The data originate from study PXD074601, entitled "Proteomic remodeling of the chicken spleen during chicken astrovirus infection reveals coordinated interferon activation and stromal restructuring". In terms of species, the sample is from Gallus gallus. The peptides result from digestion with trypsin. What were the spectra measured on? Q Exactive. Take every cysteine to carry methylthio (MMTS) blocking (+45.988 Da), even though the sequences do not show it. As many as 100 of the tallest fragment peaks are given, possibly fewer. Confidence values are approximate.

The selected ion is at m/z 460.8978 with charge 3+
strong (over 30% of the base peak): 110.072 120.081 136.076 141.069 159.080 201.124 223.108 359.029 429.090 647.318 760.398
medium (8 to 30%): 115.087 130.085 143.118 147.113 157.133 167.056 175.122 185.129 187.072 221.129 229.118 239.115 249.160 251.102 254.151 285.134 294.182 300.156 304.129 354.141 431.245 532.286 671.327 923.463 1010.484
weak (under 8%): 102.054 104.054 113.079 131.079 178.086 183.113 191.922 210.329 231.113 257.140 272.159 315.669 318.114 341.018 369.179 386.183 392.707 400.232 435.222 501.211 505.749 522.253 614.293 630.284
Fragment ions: y1 at 147.11; y2 at 294.18; y3 at 431.25; y4 at 532.29; y5 at 647.32; y6 at 760.40; y7 at 923.46; y8 at 1010.48; y8^2 at 505.75; b2 at 187.07; b3 at 300.16; y1-NH3 at 130.09; y5-NH3 at 630.28; a3 at 272.16; internal DTH at 354.14; internal THF at 386.18; internal LASY at 435.22; internal DTHF at 501.21; H immonium at 110.07; F immonium at 120.08; Y immonium at 136.08
Peptide call: ADLASYIDTHFK
Conf.: almost certain
Mods: none; Monoisotopic mass: 1379.6721 Da; Precursor mass error: -0.4 ppm; Share of listed intensity explained: 41%; Backbone bonds with an ion: 10 of 11; Observed mass: 1379.672 Da; Order taken from the database: A1-D2